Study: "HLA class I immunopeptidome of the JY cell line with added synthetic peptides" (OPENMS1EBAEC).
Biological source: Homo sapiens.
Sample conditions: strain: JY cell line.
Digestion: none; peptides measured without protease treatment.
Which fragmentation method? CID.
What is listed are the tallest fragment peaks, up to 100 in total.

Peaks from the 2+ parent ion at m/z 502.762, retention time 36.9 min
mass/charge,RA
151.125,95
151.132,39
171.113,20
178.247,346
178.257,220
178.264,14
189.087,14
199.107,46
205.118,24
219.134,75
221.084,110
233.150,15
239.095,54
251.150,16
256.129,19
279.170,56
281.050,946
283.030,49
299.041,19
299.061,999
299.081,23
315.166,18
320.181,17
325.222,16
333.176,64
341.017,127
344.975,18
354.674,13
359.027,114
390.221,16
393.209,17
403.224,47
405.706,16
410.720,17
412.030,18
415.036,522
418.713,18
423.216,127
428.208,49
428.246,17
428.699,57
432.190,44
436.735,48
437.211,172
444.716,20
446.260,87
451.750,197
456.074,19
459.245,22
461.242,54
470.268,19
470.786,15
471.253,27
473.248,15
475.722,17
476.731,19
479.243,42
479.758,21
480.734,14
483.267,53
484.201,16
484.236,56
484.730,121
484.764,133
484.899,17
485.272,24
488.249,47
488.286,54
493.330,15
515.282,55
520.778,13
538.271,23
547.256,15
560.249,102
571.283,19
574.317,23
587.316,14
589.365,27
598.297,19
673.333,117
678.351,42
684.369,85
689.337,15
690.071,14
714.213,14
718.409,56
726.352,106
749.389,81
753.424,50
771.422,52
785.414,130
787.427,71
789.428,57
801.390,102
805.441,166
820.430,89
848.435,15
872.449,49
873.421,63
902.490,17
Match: SPAARDQFL
Confidence: strong
Mods: none | Calculated mass: 1003.5087 Da | Share of listed intensity explained: 11% | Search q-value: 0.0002 | Species: Homo sapiens | Observed mass: 1003.509 Da
Peak annotations:
m/z 256.129: b3
m/z 279.170: y2
m/z 354.674: b7-H2O++
m/z 410.720: y7++
m/z 428.208: b8-H2O++
m/z 428.699: b8-NH3++
m/z 437.211: b8++
m/z 459.245: y8++
m/z 483.267: b5
m/z 598.297: b6
m/z 678.351: y5
m/z 726.352: b7
m/z 749.389: y6
m/z 820.430: y7
m/z 873.421: b8
Likely interfering peptide: TPSERITSL, 2+, precursor 502.27. Ions: b2 199.107, y2 219.134, y3 320.181, b5 571.283, y5 589.365, b6 684.369, y6 718.409, b7 785.414, y7 805.441, b8 872.449, y8 902.490